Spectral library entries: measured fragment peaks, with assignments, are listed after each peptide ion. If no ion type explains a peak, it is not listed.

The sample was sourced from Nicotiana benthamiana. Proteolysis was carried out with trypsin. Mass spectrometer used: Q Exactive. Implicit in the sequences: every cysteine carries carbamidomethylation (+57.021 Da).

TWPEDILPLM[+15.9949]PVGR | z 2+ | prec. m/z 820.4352
102.055	124	E immonium
159.091	220	W immonium
175.119	290	y1
232.140	96	y2
260.138	406	a2
288.133	230	b2
342.129	715	internal PED
428.266	151	y4
455.213	475	internal PEDI
568.295	173	internal PEDIL
676.863	95	y12 2+
721.436	610	y7-CH4SO
785.434	999	y7
834.525	204	y8-CH4SO
898.518	279	y8
1011.608	67	y9
1126.643	137	y10
1255.662	71	y11
1352.719	167	y12
Confidence in the match: 0.90